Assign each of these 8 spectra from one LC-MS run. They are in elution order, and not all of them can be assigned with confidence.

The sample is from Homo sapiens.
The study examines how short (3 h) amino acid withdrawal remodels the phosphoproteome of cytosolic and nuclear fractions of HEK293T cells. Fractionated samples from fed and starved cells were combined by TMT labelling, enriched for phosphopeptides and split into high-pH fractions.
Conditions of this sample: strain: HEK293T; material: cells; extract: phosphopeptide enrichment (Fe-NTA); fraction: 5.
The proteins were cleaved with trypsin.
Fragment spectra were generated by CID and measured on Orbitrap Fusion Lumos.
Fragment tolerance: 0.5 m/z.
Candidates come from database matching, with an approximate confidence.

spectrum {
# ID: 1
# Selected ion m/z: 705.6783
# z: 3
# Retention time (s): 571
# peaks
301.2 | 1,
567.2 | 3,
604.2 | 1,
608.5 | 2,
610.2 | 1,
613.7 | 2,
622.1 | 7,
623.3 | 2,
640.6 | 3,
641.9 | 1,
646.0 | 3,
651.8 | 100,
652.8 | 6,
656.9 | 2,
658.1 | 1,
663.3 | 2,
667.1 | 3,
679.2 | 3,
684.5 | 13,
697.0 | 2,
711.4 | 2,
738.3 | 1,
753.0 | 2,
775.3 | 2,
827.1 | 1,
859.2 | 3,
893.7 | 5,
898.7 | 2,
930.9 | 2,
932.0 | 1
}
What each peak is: 640.6 [b9++], 775.3 [b4], 859.2 [b13++], 893.7 [b14-H3PO4++]
Peptide call: [+42.0106]-M[+15.9949]EVK[+229.1629]PPPGRPQPDS[+79.9663]GR
Confidence: very likely, 90%
Elemental formula: C84[13C]4H145N25[15N]O30PS | Calculated mass: 2114.0183 Da | Bonds covered: 3 of 15 | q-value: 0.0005 | Protein: Heterogeneous nuclear ribonucleoprotein A3 (HNRNPA3, P51991) | Location: 1-16 | Taxon: Homo sapiens

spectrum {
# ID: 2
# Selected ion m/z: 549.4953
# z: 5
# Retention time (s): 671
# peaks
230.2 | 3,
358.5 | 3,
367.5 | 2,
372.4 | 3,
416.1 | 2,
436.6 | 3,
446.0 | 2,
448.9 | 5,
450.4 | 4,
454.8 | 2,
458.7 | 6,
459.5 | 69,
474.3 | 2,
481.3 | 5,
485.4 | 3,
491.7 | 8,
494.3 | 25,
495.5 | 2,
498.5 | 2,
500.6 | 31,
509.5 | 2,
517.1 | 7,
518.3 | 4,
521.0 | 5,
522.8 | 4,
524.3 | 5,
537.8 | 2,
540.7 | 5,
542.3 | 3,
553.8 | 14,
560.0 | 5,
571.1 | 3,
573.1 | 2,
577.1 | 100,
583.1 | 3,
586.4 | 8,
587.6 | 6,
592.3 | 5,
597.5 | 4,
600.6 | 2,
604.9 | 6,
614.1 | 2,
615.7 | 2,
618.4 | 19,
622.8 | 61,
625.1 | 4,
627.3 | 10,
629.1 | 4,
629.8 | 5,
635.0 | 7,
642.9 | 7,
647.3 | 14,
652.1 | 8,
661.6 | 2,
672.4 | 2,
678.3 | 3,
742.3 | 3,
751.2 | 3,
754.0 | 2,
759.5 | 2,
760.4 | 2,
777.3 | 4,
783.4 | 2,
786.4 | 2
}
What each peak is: 459.5 [y4++], 494.3 [b6++], 577.1 [b11-H3PO4+++], 652.1 [b9++]
Peptide call: [+229.1629]-RPMEEDGEEK[+229.1629]S[+79.9663]PSK[+229.1629]K[+229.1629]
Confidence: likely, 80%
Close rivals: [+229.1629]-RPMEEDGEEK[+229.1629]SPS[+79.9663]K[+229.1629]K[+229.1629] (long shot, 15%)
Localization is not certain.
Protein: Interleukin enhancer-binding factor 3 (ILF3, Q12906) | Location: 372-386 | Taxon: Homo sapiens

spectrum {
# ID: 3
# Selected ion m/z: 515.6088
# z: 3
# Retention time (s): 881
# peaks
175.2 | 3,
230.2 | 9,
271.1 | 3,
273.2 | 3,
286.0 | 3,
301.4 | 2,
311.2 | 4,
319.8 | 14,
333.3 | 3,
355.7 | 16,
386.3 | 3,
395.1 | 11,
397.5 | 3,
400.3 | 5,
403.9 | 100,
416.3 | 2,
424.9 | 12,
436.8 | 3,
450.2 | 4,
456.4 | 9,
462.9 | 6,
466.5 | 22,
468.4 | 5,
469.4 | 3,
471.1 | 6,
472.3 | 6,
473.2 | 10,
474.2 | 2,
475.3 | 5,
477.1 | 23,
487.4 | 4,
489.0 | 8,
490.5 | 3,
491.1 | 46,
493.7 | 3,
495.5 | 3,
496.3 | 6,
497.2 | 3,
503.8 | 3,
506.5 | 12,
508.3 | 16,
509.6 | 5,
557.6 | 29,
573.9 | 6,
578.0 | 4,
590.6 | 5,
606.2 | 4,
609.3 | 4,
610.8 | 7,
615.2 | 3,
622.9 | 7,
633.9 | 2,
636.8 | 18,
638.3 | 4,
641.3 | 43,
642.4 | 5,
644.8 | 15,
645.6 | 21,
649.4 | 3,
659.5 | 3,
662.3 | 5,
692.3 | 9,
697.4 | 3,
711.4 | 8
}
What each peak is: 175.2 [y1], 273.2 [a1], 355.7 [y6++], 400.3 [b2], 403.9 [y7++], 456.4 [y4], 487.4 [b3], 496.3 [b8-H3PO4++], 636.8 [b11-H3PO4++], 641.3 [b5-H3PO4]
Peptide call: [+229.1629]-AVSAT[+79.9663]PPRPPSR
Confidence: likely, 75%
Close rivals: [+229.1629]-AVS[+79.9663]ATPPRPPSR (long shot, 25%)
Localization is not certain.
Protein: Dual E2 ubiquitin-conjugating enzyme/E3 ubiquitin-protein ligase BIRC6 (BIRC6, Q9NR09) | Location: 3927-3938 | Taxon: Homo sapiens

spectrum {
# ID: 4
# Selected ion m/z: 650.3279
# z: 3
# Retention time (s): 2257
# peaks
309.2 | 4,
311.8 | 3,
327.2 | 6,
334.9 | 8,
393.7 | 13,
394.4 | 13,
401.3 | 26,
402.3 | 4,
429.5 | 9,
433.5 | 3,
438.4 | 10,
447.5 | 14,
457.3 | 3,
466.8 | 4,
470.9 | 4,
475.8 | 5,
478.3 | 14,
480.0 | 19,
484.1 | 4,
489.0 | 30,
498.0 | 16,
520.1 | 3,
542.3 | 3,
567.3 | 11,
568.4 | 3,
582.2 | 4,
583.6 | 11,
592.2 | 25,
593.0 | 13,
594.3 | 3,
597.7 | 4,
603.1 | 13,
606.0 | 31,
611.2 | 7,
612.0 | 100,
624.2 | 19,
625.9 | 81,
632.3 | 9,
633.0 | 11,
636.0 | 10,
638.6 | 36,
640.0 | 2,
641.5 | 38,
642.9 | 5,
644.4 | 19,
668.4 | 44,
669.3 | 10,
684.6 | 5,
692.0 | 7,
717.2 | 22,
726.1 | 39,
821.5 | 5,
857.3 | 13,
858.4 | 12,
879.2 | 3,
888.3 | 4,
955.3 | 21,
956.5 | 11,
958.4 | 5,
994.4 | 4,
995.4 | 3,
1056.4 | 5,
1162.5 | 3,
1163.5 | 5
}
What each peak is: 334.9 [b4++], 401.3 [y3], 429.5 [y7-H3PO4++ or y6++], 447.5 [b6++], 478.3 [y7++], 480.0 [y8-H3PO4++], 489.0 [b7-H2O++], 498.0 [b7++], 567.3 [b3], 568.4 [b3 iso1], 582.2 [y4], 603.1 [b9++], 632.3 [y10-H2O++], 641.5 [y10++], 642.9 [y11-H3PO4++], 644.4 [parent-H2O+++], 668.4 [b4], 669.3 [b4 iso1], 684.6 [b10++], 692.0 [y11++], 726.1 [b11-H3PO4++], 955.3 [y7], 958.4 [y8-H3PO4], 994.4 [b7], 995.4 [b7 iso1], 1056.4 [y8]
Peptide call: [+229.1629]-ISHTPQTPLYT[+79.9663]PER
Confidence: near certain, 99%
Elemental formula: C81[13C]4H135N21[15N]O28P | Calculated mass: 1947.9658 Da | Bonds covered: 7 of 13 | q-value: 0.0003 | Protein: Treslin (TICRR, Q7Z2Z1) | Location: 1124-1137 | Taxon: Homo sapiens

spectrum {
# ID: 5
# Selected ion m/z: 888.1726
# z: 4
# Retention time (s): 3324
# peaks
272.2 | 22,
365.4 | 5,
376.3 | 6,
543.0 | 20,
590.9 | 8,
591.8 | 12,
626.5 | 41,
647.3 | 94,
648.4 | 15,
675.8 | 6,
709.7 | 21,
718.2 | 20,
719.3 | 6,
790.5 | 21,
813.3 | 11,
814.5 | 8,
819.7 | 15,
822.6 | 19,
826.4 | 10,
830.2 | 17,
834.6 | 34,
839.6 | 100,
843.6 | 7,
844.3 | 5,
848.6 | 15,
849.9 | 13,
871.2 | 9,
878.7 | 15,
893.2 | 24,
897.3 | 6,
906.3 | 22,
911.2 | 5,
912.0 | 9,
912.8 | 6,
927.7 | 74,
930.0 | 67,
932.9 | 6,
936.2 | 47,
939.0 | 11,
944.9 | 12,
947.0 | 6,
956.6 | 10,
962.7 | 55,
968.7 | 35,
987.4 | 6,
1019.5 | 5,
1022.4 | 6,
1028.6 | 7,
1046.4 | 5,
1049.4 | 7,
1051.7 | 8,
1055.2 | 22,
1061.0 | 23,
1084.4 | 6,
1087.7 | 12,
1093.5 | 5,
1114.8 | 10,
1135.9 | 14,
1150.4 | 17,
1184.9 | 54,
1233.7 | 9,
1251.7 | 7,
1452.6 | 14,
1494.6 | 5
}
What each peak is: 272.2 [y2], 365.4 [b3++], 543.0 [y10++], 590.9 [b8++], 626.5 [b9++], 647.3 [y5], 648.4 [y5 iso1], 709.7 [b11-H3PO4++], 718.2 [y6], 719.3 [y6 iso1], 826.4 [b4], 834.6 [y17-H3PO4++], 844.3 [b14-H3PO4++], 893.2 [b14++], 927.7 [b15-H3PO4++], 962.7 [b6-H2O], 987.4 [y9], 1019.5 [b17-H3PO4++], 1051.7 [b7], 1084.4 [y10], 1150.4 [y22++], 1184.9 [b21-H3PO4++], 1233.7 [b21++ or b9-H2O], 1251.7 [b9], 1452.6 [b26++]
Peptide call: [+229.1629]-AAK[+229.1629]PGPAEAPS[+79.9663]PTAS[+79.9663]PSGDASPPATAPYDPR
Confidence: long shot, 30%
Close rivals: [+229.1629]-AAK[+229.1629]PGPAEAPS[+79.9663]PTASPSGDAS[+79.9663]PPATAPYDPR (long shot, 30%); [+229.1629]-AAK[+229.1629]PGPAEAPS[+79.9663]PT[+79.9663]ASPSGDASPPATAPYDPR (long shot, 20%); [+229.1629]-AAK[+229.1629]PGPAEAPS[+79.9663]PTASPS[+79.9663]GDASPPATAPYDPR (long shot, 10%)
Localization is not certain.
Protein: Zinc finger CCCH domain-containing protein 4 (ZC3H4, Q9UPT8) | Location: 1094-1124 | Taxon: Homo sapiens

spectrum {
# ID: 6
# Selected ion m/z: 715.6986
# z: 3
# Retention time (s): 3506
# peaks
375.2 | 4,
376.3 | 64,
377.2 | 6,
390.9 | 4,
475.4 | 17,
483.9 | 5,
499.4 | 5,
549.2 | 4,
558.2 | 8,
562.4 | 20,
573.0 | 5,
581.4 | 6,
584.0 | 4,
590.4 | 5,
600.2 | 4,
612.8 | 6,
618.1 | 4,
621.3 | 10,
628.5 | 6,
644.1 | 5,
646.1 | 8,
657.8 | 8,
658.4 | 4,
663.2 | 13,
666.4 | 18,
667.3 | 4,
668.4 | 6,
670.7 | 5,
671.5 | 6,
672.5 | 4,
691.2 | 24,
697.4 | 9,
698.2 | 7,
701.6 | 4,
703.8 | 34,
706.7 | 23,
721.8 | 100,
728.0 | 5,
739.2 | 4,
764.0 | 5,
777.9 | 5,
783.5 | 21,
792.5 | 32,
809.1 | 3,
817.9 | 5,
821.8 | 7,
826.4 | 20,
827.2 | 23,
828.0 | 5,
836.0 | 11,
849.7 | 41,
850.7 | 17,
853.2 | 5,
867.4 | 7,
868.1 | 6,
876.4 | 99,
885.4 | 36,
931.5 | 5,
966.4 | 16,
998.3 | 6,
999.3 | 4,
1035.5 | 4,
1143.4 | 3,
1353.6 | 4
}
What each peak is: 376.3 [y1], 377.2 [y1 iso1], 475.4 [y2], 562.4 [y3], 590.4 [y9++], 612.8 [b10++], 628.5 [b11-H3PO4++], 668.4 [b11-H2O++], 691.2 [y4], 703.8 [y11++], 728.0 [b12++], 739.2 [b5], 783.5 [b13-H2O++], 792.5 [y5], 836.0 [b14++], 876.4 [b15-H2O++], 885.4 [b15++], 966.4 [b7], 1035.5 [b8-H2O], 1353.6 [b11]
Peptide call: [+229.1629]-AAS[+79.9663]SLNLSNGETESVK[+229.1629]
Confidence: toss-up, 55%
Close rivals: [+229.1629]-AASS[+79.9663]LNLSNGETESVK[+229.1629] (toss-up, 45%)
Localization is not certain.
Protein: Mitogen-activated protein kinase kinase kinase kinase 4 (MAP4K4, O95819) | Location: 798-813 | Taxon: Homo sapiens

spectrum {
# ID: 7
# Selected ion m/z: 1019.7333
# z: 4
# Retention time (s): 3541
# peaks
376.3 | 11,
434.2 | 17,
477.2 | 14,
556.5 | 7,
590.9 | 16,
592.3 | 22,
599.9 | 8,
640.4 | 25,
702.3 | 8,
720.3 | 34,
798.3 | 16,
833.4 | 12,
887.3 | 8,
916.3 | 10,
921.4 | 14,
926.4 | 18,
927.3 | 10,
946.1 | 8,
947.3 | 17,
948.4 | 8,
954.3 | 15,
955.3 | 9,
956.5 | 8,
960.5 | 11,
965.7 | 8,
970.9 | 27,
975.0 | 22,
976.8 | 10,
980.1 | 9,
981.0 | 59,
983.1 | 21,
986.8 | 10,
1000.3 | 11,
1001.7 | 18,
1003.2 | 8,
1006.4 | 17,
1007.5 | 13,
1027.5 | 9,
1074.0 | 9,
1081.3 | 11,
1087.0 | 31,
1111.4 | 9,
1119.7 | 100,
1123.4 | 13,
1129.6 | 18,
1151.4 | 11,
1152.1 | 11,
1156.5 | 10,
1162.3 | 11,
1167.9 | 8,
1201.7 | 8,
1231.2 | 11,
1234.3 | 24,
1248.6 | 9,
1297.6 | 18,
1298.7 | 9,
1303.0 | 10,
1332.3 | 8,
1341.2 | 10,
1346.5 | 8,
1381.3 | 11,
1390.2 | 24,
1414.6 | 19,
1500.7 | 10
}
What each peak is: 434.2 [b2], 477.2 [y2], 556.5 [b9++], 592.3 [y3], 599.9 [b10++], 702.3 [y4-H2O], 720.3 [y4], 798.3 [b6], 833.4 [y5], 916.3 [b17++], 926.4 [b7], 927.3 [b7 iso1], 947.3 [y6], 948.4 [y6 iso1], 1074.0 [y15-H3PO4++], 1111.4 [b9], 1152.1 [b19++], 1231.2 [y17++], 1248.6 [y9], 1297.6 [b11 or y20-H3PO4++], 1303.0 [y19++], 1341.2 [y21-H3PO4++ or b22-H2O++], 1346.5 [y20++], 1390.2 [y21++], 1414.6 [b23++], 1500.7 [b25++ or a14]
Peptide call: [+229.1629]-GM[+15.9949]PPGLQGQSVSSGSSEIK[+229.1629]S[+79.9663]DDEGDENLQDTK[+229.1629]
Confidence: likely, 65%
Close rivals: [+229.1629]-GM[+15.9949]PPGLQGQSVSSGSS[+79.9663]EIK[+229.1629]SDDEGDENLQDTK[+229.1629] (long shot, 15%); [+229.1629]-GM[+15.9949]PPGLQGQSVSSGS[+79.9663]SEIK[+229.1629]SDDEGDENLQDTK[+229.1629] (long shot, 10%)
Localization is not certain.
Protein: Transcription factor 4 (TCF4, P15884) | Location: 496-527 | Taxon: Homo sapiens

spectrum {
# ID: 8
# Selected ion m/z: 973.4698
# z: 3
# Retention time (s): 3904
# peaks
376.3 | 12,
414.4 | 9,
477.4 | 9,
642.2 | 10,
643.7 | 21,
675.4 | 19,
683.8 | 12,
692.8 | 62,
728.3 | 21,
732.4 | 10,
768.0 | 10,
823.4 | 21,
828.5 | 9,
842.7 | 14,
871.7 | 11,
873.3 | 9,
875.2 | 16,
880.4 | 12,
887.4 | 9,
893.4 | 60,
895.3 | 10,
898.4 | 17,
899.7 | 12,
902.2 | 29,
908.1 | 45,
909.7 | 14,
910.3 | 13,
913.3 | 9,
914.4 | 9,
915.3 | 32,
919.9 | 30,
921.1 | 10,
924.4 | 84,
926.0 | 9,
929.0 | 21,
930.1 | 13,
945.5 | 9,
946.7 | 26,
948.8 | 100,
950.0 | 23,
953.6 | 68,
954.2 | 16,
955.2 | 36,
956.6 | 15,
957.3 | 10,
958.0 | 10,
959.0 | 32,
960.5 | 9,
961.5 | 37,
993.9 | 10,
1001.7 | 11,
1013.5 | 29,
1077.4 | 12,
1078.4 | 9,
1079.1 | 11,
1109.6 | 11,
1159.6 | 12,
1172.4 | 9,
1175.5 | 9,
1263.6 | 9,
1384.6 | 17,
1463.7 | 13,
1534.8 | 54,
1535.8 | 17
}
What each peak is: 376.3 [y1], 477.4 [y2], 675.4 [y4], 692.8 [y10++], 728.3 [y11++], 732.4 [b12++], 768.0 [b13++], 828.5 [y13++], 880.4 [b15++], 893.4 [b6 or y14++], 960.5 [y7-H3PO4], 1013.5 [y17++], 1077.4 [b8 or y18++], 1159.6 [y8], 1263.6 [b10], 1384.6 [y10], 1463.7 [b12], 1534.8 [b13], 1535.8 [b13 iso1]
Peptide call: [+229.1629]-SLFTSQPSGEAEAPQTTDS[+79.9663]PTTK[+229.1629]
Confidence: very likely, 95%
Elemental formula: C116[13C]8H199N28[15N]2O48P | Calculated mass: 2917.4000 Da | Bonds covered: 8 of 22 | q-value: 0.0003 | Protein: Inactive tyrosine-protein kinase PEAK1 (PEAK1, Q9H792) | Location: 819-841 | Taxon: Homo sapiens